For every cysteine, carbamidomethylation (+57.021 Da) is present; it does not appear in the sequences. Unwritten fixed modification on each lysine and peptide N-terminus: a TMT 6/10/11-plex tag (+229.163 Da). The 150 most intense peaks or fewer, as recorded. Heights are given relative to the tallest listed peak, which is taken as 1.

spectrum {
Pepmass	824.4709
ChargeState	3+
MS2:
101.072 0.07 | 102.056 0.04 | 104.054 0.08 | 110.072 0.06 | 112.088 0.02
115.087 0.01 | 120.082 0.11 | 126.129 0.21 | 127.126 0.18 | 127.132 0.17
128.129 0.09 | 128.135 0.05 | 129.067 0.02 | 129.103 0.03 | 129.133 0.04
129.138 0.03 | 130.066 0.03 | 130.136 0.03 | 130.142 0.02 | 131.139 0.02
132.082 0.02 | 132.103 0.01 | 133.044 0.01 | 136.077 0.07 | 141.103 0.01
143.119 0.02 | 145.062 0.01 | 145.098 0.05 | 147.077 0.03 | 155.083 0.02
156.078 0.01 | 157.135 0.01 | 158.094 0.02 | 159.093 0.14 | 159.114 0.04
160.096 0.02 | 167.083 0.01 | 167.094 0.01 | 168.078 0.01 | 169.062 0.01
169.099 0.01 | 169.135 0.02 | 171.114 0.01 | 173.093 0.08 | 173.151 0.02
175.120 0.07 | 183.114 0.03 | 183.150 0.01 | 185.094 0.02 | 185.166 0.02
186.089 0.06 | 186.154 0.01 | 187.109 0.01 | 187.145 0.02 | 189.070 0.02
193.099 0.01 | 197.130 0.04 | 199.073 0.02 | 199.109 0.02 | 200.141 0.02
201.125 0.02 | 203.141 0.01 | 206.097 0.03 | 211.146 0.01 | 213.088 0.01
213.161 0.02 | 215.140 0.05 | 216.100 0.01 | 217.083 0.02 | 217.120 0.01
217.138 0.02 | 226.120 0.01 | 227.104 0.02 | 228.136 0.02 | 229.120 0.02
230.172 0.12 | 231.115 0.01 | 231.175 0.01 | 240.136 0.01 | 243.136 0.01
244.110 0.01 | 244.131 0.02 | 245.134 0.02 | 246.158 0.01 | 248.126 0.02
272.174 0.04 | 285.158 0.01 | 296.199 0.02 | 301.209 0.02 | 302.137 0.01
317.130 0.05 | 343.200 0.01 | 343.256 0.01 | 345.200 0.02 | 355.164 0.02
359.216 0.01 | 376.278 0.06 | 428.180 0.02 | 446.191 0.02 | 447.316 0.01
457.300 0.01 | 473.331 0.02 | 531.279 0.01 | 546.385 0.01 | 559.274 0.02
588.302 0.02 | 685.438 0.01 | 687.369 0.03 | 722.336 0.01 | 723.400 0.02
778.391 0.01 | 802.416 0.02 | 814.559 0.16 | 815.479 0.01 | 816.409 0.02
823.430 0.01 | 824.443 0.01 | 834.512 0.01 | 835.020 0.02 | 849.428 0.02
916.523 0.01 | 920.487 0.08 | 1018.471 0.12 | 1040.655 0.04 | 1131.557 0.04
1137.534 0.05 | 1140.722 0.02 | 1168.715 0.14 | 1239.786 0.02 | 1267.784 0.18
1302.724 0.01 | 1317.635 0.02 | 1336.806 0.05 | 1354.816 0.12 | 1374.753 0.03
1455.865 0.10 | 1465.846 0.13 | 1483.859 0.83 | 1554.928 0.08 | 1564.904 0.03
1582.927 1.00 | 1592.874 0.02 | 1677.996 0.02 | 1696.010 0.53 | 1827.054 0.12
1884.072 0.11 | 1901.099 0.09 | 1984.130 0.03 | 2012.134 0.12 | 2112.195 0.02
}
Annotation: 101.072 imm(Q); 102.056 imm(E); 104.054 imm(M); 126.129 reporter; 127.126 reporter; 127.132 reporter; 128.129 reporter; 128.135 reporter; 129.067 y2-H2O; 129.133 reporter; 129.138 reporter; 130.136 reporter; 130.142 reporter; 131.139 reporter; 145.098 internal TA-CO; 147.077 y2; 155.083 internal TA-H2O; 158.094 internal GQ-CO; 159.114 internal VS-CO; 169.099 internal VS-H2O; 173.093 internal TA; 185.166 internal VI-CO; 186.089 internal GQ; 187.109 internal VS; 187.145 internal LT-CO; 189.070 internal MG; 197.130 internal LT-H2O; 199.073 internal SE-H2O; 199.109 internal PE-CO; 200.141 internal QV-CO; 201.125 internal EV-CO; 213.161 internal VI; 215.140 internal LT; 217.083 internal SE; 217.138 internal IM-CO; 227.104 internal PE; 228.136 internal QV; 229.120 internal EV; 230.172 intact tag; 231.175 intact tag isotope; 245.134 internal IM; 248.126 y3; 285.158 internal GQV; 301.209 b1; 317.130 internal MGQ; 343.200 y4-H2O; 355.164 internal PEQ; 457.300 b3; 814.559 b4; 1040.655 b6; 1140.722 a7; 1168.715 b7; 1239.786 a8; 1267.784 b8; 1336.806 b9-H2O; 1354.816 b9; 1455.865 a10; 1465.846 b10-H2O; 1483.859 b10; 1554.928 a11; 1564.904 b11-H2O; 1582.927 b11; 1677.996 b12-H2O; 1696.010 b12; 1827.054 b13; 1884.072 b14; 1984.130 a15; 2012.134 b15
Plausible peptides: {"AGVKPEQVSEVIMGQVLTAG": "99%"}
Modifications: only the fixed ones | Chemical formula: C103[13C]8H189N25[15N]2O33S | Monoisotopic mass: 2470.3871 Da | Mass error: +1.5 ppm | Explained intensity: 74% | Bond coverage: 15 of 19 | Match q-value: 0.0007 | Protein: Acetyl-CoA acetyltransferase (phaA, P14611) | Organism: Cupriavidus necator | Peptide ends: one end was not made by the enzyme

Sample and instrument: In terms of species, the sample is from Cupriavidus necator H16. enzyme=trypsin. The instrument was Q Exactive. Where isotope peaks gave a fragment's charge, it was converted to its singly charged m/z.